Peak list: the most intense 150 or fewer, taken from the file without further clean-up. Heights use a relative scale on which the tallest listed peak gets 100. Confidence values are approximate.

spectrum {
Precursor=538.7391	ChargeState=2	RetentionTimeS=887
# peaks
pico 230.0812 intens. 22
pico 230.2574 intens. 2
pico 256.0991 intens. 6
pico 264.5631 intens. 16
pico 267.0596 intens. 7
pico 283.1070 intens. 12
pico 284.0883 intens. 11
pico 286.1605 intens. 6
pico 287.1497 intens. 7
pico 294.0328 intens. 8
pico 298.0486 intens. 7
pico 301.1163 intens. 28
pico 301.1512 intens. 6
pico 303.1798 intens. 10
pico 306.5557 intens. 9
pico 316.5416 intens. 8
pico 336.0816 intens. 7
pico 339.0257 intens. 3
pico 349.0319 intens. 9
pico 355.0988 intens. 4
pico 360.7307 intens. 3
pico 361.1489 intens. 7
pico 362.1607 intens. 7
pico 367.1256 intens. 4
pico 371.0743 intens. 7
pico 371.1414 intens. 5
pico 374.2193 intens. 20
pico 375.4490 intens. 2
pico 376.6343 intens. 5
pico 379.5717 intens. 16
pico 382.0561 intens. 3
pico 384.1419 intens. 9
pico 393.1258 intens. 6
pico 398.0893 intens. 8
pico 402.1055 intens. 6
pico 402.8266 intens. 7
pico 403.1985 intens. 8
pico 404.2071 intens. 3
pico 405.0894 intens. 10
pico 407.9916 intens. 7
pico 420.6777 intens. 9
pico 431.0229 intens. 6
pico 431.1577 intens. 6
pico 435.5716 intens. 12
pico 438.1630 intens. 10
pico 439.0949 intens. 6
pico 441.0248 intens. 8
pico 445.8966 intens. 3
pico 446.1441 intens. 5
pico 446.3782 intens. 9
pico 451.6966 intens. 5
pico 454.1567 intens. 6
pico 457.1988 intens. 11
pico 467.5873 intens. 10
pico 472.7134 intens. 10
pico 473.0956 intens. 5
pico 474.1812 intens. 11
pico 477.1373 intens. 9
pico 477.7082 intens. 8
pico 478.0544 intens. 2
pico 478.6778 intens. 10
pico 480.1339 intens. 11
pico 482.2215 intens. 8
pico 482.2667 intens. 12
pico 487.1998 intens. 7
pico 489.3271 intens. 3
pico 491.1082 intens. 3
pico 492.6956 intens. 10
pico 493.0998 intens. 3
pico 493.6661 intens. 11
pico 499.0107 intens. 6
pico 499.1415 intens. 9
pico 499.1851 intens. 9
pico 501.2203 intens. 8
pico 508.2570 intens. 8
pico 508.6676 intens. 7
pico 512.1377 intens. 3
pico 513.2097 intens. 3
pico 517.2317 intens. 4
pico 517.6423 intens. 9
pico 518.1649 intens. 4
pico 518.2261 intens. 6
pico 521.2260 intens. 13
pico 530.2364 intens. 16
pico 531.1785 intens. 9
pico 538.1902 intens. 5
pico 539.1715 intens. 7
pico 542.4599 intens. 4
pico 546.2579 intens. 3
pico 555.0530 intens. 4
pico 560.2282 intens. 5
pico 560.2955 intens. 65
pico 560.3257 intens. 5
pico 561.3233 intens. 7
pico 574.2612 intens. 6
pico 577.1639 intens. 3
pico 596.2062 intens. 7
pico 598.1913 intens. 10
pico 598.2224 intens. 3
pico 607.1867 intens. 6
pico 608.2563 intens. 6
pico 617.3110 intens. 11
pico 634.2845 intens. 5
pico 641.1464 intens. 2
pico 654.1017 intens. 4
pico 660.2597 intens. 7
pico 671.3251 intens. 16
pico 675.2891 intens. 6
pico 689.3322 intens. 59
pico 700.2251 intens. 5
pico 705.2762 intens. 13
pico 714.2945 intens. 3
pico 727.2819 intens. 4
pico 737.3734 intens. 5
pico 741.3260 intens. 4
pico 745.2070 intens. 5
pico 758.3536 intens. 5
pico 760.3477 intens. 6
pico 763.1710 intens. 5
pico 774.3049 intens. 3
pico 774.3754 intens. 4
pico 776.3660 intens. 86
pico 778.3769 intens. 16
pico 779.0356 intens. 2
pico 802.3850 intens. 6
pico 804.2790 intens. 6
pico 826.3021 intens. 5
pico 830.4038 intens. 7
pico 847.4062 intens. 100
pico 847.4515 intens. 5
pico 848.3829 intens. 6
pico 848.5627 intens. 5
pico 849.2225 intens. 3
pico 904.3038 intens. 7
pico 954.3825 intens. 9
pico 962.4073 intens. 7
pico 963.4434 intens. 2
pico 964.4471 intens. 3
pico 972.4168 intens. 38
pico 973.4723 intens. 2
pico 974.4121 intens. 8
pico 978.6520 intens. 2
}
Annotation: {"303.1798": "y2", "374.2193": "y3", "560.2955": "y4", "689.3322": "y5", "776.3660": "y6", "847.4062": "y7", "230.0812": "b2", "301.1163": "b3", "774.3049": "b7", "671.3251": "y5-H2O", "758.3536": "y6-H2O", "472.7134": "y8-H2O²⁺", "283.1070": "b3-H2O", "284.0883": "b3-NH3", "499.1851": "b5-H2O", "530.2364": "parent-NH3²⁺"}
Top hit: NDASEWAQR
Probability: 99%
Alternative assignments: n/a
Molecular formula: C44H65N15O17
Calculated monoisotopic mass: 1075.4683 Da
Explained intensity: 36%
Organism: Caulobacter vibrioides

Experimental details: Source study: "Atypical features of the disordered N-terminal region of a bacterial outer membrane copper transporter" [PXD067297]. The sample is from Caulobacter vibrioides NA1000. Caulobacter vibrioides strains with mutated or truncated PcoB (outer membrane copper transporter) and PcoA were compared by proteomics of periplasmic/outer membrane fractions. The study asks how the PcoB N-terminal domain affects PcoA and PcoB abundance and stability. Proteins were subjected to digestion with trypsin. The mass spectrometer used for acquisition was timsTOF Pro.